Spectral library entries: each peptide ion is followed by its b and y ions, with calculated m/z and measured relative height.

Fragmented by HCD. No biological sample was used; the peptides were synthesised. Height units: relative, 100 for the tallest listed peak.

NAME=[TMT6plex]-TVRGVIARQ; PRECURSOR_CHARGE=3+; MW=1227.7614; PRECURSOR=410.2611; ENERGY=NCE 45
#m/z	Rel. Int.	annotation
147.076	25	y1
293.697	24	b3^2
303.178	9	y2
322.208	21	b4^2
331.218	100	b1
371.742	41	b5^2
374.215	29	y3
428.284	39	b6^2
430.286	43	b2
463.803	19	b7^2
487.299	40	y4
586.367	13	y5
643.389	26	y6
742.477	10	b5

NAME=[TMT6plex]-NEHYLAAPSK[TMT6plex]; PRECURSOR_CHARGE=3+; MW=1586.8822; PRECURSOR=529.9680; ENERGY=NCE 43
#m/z	Rel. Int.	annotation
280.684	14	y3^2
305.661	100	b3^2
344.213	17	b1
376.276	40	y1
387.193	46	b4^2
443.735	10	b5^2
463.308	47	y2
473.256	85	b2
479.253	3	b6^2
560.361	72	y3
610.315	100	b3
631.398	16	y4
702.435	12	y5
773.378	11	b4
815.519	3	y6
886.462	3	b5
957.499	1	b6

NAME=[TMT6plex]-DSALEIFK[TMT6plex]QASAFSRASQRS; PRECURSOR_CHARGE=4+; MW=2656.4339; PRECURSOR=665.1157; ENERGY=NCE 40
#m/z	Rel. Int.	annotation
345.197	26	b1
390.210	3	y3
432.229	16	b2
477.242	13	y4
503.266	58	b3
505.262	6	y9^2
548.279	23	y5
584.297	10	y11^2
600.662	10	y14^3
616.350	48	b4
638.357	13	y15^3
648.326	10	y12^2
681.905	29	b8^2
704.061	3	b15^3
719.066	6	y17^3
742.745	10	y18^3
745.393	100	b5
745.935	16	b9^2
771.755	10	y19^3
824.969	16	b11^2
826.955	6	y13^2
858.477	32	b6
860.488	6	b12^2
900.489	6	y14^2
1005.545	10	b7
1021.553	3	y16^2

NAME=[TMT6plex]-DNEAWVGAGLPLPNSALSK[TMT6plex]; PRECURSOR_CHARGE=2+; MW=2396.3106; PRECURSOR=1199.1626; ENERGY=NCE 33
#m/z	Rel. Int.	annotation
345.197	14	b1
376.276	23	y1
459.240	10	b2
463.308	28	y2
576.392	18	y3
588.283	30	b3
647.429	12	y4
659.320	47	b4
734.461	16	y5
845.399	73	b5
848.504	2	y6
944.468	71	b6
945.557	89	y7
1001.489	26	b7
1058.641	5	y8
1072.526	32	b8
1129.548	33	b9
1155.693	100	y9
1242.632	64	b10
1268.778	8	y10
1325.799	19	y11
1396.836	8	y12
1452.768	16	b12
1453.858	29	y13
1552.926	8	y14

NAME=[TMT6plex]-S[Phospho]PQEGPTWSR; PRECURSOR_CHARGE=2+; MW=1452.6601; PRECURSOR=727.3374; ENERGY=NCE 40
#m/z	Rel. Int.	annotation
175.119	83	y1
262.151	21	y2
397.169	67	b1
448.230	10	y3
529.257	5	y9^2
622.280	10	b3
646.331	20	y5
703.352	100	y6
751.323	10	b4
808.344	10	b5
832.395	22	y7
960.453	16	y8
1057.506	92	y9

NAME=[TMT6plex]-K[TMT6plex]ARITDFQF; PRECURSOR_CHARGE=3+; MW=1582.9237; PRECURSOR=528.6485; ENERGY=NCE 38
#m/z	Rel. Int.	annotation
166.086	20	y1
294.218	1	b1^2
407.787	3	b3^2
514.853	3	b5^2
572.366	100	b6^2
645.900	17	b7^2
709.930	7	b8^2

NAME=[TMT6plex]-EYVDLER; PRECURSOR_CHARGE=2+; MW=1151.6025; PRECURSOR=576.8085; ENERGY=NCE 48
#m/z	Rel. Int.	annotation
175.119	100	y1
304.162	10	y2
359.213	58	b1
417.246	55	y3
522.276	49	b2
532.273	5	y4
621.345	15	b3
631.341	2	y5
736.371	59	b4
794.404	5	y6
849.456	1	b5

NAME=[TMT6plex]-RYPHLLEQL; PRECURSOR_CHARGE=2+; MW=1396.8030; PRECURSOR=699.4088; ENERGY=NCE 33
#m/z	Rel. Int.	annotation
132.102	2	y1
260.160	8	y2
386.271	13	b1
389.203	3	y3
392.227	27	b4^2
448.769	53	b5^2
502.287	2	y4
505.311	55	b6^2
549.335	9	b2
569.832	100	b7^2
615.371	2	y5
633.861	74	b8^2
646.387	2	b3
752.430	3	y6
783.446	11	b4
849.483	5	y7
896.530	6	b5
1009.614	4	b6
1012.546	2	y8
1138.657	8	b7

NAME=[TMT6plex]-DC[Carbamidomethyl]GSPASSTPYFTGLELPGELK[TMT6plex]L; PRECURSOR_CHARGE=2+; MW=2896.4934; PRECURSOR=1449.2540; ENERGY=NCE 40
#m/z	Rel. Int.	annotation
345.197	27	b1
489.360	31	y2
505.228	15	b2
562.249	21	b3
602.444	26	y3
649.281	54	b4
731.486	6	y4
746.334	4	b5
788.508	6	y5
817.371	27	b6
885.561	100	y6
904.403	25	b7
991.435	24	b8
998.645	18	y7
1092.483	24	b9
1127.687	7	y8
1189.536	1	b10
1240.771	3	y9
1297.793	9	y10
1352.599	7	b11
1398.841	3	y11
1499.667	3	b12
1545.909	3	y12
1657.737	2	b14
1806.025	2	y14
1899.863	2	b16

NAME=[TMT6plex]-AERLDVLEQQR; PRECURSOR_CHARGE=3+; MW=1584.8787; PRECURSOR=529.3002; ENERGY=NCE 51
#m/z	Rel. Int.	annotation
175.119	44	y1
293.679	21	b3^2
301.207	23	b1
303.178	7	y2
350.221	1	b4^2
407.735	100	b5^2
430.250	26	b2
431.236	16	y3
457.269	9	b6^2
513.811	4	b7^2
560.279	12	y4
578.332	2	b8^2
578.825	1	y9^2
586.351	4	b3
673.363	13	y5
699.435	2	b4
772.431	12	y6
814.462	8	b5
887.458	6	y7
913.530	2	b6
1000.542	5	y8

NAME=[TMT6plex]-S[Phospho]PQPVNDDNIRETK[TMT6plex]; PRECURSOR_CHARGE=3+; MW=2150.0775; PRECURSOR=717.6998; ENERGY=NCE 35
#m/z	Rel. Int.	annotation
376.276	43	y1
381.737	6	y4^2
397.169	94	b1
438.279	10	y5^2
477.323	21	y2
495.301	96	y6^2
552.814	82	y7^2
606.366	23	y3
610.328	7	y8^2
622.280	26	b3
667.349	13	y9^2
716.883	5	y10^2
765.410	97	y11^2
818.401	6	b5
829.439	10	y12^2
877.965	100	y13^2
989.594	4	y6
1047.471	6	b7
1104.621	4	y7
1162.498	5	b8
1529.812	12	y11

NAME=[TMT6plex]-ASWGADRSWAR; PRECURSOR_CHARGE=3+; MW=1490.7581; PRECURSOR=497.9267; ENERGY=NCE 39
#m/z	Rel. Int.	annotation
175.119	100	y1
246.156	18	y2
260.137	2	y4^2
301.207	27	b1
338.188	64	y5^2
388.239	47	b2
395.701	3	y6^2
431.220	3	y7^2
432.235	18	y3
459.731	5	y8^2
487.256	15	b7^2
519.267	49	y4
530.772	12	b8^2
552.770	5	y9^2
574.319	15	b3
596.286	10	y10^2
623.812	15	b9^2
631.340	52	b4
659.331	28	b10^2
675.369	6	y5
702.377	10	b5
817.404	19	b6